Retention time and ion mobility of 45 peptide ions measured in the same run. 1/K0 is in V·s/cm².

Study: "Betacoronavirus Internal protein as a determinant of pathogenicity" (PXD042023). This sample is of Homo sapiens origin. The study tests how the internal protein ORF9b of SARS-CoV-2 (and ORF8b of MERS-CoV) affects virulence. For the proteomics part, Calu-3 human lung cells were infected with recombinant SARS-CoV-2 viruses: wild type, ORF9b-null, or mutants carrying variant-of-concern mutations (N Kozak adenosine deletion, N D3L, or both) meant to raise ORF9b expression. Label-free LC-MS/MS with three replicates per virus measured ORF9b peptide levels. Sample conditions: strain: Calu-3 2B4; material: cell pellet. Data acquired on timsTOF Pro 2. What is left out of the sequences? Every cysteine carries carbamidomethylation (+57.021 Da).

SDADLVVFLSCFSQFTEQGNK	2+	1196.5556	55.7	1.290
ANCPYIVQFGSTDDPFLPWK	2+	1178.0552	52.3	1.263
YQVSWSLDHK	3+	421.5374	27.5	0.754
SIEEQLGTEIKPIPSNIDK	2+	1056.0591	38.1	1.225
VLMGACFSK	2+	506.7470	27.0	0.842
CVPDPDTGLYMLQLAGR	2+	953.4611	47.8	1.149
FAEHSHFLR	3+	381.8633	14.8	0.723
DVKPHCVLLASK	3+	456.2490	18.5	0.796
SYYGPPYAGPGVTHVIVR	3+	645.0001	35.7	0.873
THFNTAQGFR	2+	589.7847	15.0	0.867
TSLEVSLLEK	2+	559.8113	37.0	0.889
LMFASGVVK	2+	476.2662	32.7	0.831
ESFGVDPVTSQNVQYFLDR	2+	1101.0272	47.2	1.224
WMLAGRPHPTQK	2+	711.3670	16.5	1.000
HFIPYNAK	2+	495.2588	16.9	0.890
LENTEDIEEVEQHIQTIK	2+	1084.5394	39.6	1.286
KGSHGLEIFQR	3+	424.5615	18.9	0.750
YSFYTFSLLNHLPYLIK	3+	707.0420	53.2	0.926
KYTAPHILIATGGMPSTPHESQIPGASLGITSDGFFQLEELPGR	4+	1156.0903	48.5	1.158
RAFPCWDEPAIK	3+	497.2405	33.1	0.733
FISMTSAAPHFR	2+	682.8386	32.0	1.030
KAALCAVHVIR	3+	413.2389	17.1	0.779
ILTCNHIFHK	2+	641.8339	17.2	0.944
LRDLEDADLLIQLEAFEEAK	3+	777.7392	51.6	1.006
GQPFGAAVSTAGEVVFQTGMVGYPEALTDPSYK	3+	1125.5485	52.9	1.153
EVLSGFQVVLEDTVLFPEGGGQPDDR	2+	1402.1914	55.9	1.371
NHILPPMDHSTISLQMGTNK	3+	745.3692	35.0	0.913
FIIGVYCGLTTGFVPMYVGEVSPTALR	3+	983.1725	55.8	1.164
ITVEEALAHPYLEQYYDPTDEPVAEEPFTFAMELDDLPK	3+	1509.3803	56.2	1.261
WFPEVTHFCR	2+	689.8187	36.0	0.976
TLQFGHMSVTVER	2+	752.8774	32.5	1.042
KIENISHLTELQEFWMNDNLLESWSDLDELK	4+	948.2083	54.9	0.971
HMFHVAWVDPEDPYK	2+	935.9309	37.5	1.133
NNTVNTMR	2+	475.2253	7.9	0.809
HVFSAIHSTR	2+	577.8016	11.6	0.892
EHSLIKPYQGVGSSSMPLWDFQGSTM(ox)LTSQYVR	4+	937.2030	45.5	0.989
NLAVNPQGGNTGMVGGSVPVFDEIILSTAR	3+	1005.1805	53.5	1.233
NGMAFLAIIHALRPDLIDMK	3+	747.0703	53.0	0.973
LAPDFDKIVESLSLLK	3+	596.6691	53.5	0.867
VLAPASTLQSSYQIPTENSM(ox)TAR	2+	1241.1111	38.1	1.286
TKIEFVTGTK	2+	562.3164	19.9	0.879
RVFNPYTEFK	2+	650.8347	28.3	0.965
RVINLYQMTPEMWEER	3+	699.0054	42.8	0.873
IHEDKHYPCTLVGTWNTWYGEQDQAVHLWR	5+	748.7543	43.1	0.999
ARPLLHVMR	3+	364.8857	15.2	0.742